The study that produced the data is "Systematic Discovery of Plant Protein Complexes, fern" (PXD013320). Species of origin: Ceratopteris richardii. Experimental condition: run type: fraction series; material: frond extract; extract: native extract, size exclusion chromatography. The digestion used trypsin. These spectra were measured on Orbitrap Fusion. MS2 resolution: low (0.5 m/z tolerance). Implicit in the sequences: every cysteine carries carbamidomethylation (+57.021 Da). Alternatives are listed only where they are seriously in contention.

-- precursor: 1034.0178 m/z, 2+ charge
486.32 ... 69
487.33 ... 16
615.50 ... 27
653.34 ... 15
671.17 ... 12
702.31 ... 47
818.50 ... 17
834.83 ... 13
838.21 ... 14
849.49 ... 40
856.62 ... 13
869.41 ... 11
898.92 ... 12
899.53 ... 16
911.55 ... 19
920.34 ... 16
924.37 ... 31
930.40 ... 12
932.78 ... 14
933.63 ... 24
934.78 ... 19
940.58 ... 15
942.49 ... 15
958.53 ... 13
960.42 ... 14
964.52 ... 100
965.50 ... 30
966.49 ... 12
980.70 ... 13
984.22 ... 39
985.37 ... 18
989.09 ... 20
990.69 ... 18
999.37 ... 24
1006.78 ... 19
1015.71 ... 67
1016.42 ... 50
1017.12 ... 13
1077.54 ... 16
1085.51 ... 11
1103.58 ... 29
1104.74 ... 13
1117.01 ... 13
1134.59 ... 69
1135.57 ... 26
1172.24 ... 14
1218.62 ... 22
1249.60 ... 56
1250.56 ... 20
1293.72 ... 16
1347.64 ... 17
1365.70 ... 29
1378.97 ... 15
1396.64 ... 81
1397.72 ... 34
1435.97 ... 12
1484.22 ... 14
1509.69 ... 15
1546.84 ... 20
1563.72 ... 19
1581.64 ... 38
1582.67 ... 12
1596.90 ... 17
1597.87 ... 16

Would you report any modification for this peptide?
No, none.

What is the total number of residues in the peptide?
18 amino acid residues.

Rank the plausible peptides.
VEIESLFDGIDFSEPLTR 99%

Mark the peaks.
964.52: y8+, 1396.64: y12+, 486.32: y4+, 1134.59: y10+, 1249.60: y11+, 702.31: y6+, 849.49: y7+, 1581.64: b14+, 1397.72: y12+ iso1, 965.50: y8+ iso1, 1365.70: b12+, 1103.58: b10+, 615.50: y5+, 1135.57: y10+ iso1, 1218.62: b11+, 1250.56: y11+ iso1, 1563.72: b14-H2O+, 1347.64: b12-H2O+, 1596.90: y14+, 818.50: b7+, 1077.54: y9+, 487.33: y4+ iso1, 1597.87: y14+ iso1, 1509.69: y13+, 653.34: b6-H2O+, 1104.74: b10+ iso1, 1582.67: b14+ iso1, 1085.51: b10-H2O+

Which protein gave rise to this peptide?
Luminal-binding protein 5 (KP509_32G054900, A0A8T2QVH8), residues 329 to 346.

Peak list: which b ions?
b7, b10, b11, b12 and b14.

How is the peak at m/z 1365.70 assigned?
m/z 1365.70 is assigned as b12+, that is, the first 12 residues (VEIESLFDGIDF), charge 1+.